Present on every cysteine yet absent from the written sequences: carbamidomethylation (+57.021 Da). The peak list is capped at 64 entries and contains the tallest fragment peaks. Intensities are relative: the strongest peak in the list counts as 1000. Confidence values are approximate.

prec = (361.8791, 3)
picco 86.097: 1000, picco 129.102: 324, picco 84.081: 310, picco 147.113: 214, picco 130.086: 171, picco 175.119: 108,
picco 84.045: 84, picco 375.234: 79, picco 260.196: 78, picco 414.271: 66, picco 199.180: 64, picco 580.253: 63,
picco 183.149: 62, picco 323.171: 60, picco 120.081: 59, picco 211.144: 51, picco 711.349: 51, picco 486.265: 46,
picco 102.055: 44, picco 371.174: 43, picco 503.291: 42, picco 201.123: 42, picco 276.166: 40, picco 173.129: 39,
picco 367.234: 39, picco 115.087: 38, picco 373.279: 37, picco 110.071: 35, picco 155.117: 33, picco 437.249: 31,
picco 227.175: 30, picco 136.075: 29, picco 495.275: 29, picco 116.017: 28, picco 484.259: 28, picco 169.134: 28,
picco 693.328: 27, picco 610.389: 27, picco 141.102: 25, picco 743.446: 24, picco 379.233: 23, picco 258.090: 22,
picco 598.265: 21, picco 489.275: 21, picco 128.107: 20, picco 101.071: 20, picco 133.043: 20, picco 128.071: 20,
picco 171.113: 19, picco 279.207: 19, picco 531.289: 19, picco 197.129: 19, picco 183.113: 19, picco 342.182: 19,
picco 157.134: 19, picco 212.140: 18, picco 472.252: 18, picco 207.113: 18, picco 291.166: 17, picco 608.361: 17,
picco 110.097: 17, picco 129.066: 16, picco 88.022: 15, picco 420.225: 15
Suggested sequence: [Delta:H(2)C(2)]-EGKPCIIIK
Posterior probability: 0.85
PTMs: an acetaldehyde adduct on the N-terminus | Calculated monoisotopic mass: 1082.6158 Da | Precursor mass error: -0.3 ppm | Explained intensity: 67% | Cleavages seen: 5 of 8 | From protein: Sodium/potassium-transporting ATPase subunit beta-1 (Atp1b1, P14094) | Precursor neutral mass: 1082.615 Da | Order taken from the database: E1-K3, P4-C5
Labelled peaks:
- 84.05: imm(E-H2O)
- 84.08: imm(K-NH3)
- 86.10: imm(L/I)
- 102.06: imm(E)
- 128.07: a1
- 129.10: y1-H2O
- 130.09: y1-NH3
- 133.04: imm(C(cam))
- 147.11: y1
- 199.18: internal-II-CO
- 227.18: internal-II
- 258.09: internal-PC
- 260.20: y2
- 323.17: b3-H2O
- 371.17: internal-PCI
- 373.28: y3
- 420.23: b4-H2O
- 484.26: internal-PCII
- 580.25: b5-H2O
- 598.27: b5
- 711.35: b6
- 743.45: y6

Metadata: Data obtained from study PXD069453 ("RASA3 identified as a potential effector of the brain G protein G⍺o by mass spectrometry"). Organism of origin: Mus musculus. The sample: material: whole brain lysate immunoprecipitate; treatment: anti-Gαo IP, GDP; dose: 100 µM nucleotide; extract: gel plug in-gel tryptic digest. Enzymatic digestion was performed using trypsin. Run on Q Exactive Plus.